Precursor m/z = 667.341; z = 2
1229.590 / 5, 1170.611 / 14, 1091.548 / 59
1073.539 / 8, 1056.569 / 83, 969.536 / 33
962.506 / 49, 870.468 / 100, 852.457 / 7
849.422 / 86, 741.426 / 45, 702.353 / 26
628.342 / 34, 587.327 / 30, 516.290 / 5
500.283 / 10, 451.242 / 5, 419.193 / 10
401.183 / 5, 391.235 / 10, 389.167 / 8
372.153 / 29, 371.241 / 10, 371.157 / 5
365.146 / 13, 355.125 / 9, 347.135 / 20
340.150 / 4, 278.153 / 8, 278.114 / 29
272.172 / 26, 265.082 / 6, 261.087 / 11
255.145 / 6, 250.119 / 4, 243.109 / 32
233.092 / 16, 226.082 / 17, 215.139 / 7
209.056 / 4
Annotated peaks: 272.172: y2; 371.241: y3; 500.283: y4; 628.342: y5; 741.426: y6; 870.468: y7; 969.536: y8; 1056.569: y9; 1170.611: y10; 278.114: b2; 365.146: b3; 255.145: y2-NH3; 852.457: y7-H2O; 261.087: b2-NH3; 347.135: b3-H2O; 250.119: a2
Best candidate: YNSVEIQEVPR, probability 99%
Chemical formula: C58H92N16O20; Calculated monoisotopic mass: 1332.6674 Da; Share of listed intensity explained: 50%; Bond coverage: 9 of 10

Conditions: The sample analysed here came from Saccharomyces cerevisiae. Experimental condition: material: affinity pull-down eluate. The sample was digested using trypsin. Mass spectrometer used: Orbitrap Fusion Lumos. Processing: isotope clusters collapsed and converted to charge 1; other peaks left as measured.